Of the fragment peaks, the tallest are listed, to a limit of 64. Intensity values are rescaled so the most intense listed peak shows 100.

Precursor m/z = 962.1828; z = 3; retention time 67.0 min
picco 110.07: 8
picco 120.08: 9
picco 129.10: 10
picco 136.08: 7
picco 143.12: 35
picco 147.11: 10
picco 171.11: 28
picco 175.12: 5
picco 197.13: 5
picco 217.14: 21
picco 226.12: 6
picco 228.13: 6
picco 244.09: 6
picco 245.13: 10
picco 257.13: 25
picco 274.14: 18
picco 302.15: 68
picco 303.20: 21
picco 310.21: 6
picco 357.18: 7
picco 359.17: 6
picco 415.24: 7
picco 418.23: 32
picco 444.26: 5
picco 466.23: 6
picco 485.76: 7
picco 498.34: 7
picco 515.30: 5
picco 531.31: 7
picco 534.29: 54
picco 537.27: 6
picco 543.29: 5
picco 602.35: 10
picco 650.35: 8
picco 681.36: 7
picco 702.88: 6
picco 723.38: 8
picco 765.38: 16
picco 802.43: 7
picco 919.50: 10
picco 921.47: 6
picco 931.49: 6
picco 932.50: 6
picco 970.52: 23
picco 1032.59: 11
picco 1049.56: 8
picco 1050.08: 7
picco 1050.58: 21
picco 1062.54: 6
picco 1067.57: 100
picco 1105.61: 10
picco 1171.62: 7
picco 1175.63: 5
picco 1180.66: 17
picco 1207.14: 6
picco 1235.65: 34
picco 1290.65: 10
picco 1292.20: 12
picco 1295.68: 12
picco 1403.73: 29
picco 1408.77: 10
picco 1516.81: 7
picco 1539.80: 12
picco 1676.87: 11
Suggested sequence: GIMLGADQPVILHMLDIPPAAEALN(+0.98)GVK (very strong, 99%)
Chemical formula: C129H214N32O38S2; Theoretical neutral mass: 2883.5238 Da; Share of listed intensity explained: 71%; Bond coverage: 19 of 27; Observed mass: 2883.527 Da; Order not shown by the fragments: G1-I2, D7-Q8, P9-L12, P19-A20, A21-E22, G26-V27
Labelled peaks: y11 = 1067.57, b3 = 302.15, y11++ = 534.29, a2 = 143.12, y24++ = 1235.65, y4 = 418.23, b2 = 171.11, y10 = 970.52, int(IM-CO) = 217.14, y3 = 303.20, y12 = 1180.66, y25++ = 1292.20, y13 = 1295.68, y15 = 1539.80, y16 = 1676.87, y14 = 1408.77, y6 = 602.35, y1-H2O = 129.10, y1 = 147.11, int(IM) = 245.13, y11-H2O = 1049.56, Imm-H = 110.07, y20++ = 1050.08, y10++ = 485.76, y8 = 802.43, y22++ = 1171.62, int(LGAD) = 357.18, y5 = 531.31, b4 = 415.24, y23++ = 1207.14, int(QP) = 226.12, int(PPAAEA) = 537.27, int(DQ) = 244.09, int(PPAAE) = 466.23, int(PVI) = 310.21, a6 = 515.30, b6 = 543.29, int(PV) = 197.13

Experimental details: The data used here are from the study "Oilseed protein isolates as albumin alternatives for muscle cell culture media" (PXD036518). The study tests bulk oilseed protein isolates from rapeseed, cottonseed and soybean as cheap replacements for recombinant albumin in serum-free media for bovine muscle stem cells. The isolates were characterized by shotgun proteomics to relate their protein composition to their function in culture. Sample details: organism: Brassica napus; material: rapeseed protein isolate; extract: alkaline extraction, acid precipitation, soluble at pH 7.2, ultrafiltration 3 kDa. Enzyme used for proteolysis: trypsin. Peptides were fragmented with HCD and the spectra were recorded on Orbitrap Exploris 480.